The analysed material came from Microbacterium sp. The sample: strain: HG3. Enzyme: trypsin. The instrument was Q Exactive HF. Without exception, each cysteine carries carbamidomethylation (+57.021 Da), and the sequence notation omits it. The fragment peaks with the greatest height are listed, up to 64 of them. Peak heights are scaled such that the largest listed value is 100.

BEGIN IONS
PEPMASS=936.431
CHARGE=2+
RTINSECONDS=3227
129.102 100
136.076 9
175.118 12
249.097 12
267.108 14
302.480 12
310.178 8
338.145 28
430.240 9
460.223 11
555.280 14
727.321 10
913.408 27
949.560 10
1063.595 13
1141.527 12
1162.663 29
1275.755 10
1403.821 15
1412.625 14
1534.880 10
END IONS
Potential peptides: {"AMKEDGVDIWGDGSTYK": "90%"}
Mods: none
Formula: C81H122N20O29S
Monoisotopic mass: 1870.8407 Da
Share of listed intensity explained: 54%
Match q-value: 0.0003
Assigned peaks:
310.18,y2
555.28,y5
727.32,y7
913.41,y8
1141.53,y10
1412.63,y13
460.22,b4
129.10,y1-H2O
136.08,Y immonium
Apparently also in the isolation window: EHAMGAIVNGIVLHGPTR/2 at m/z 936.50, with y1 175.12, b2 267.11, b3 338.15, y4 430.24, y9 949.56, y12 1275.76, y14 1403.82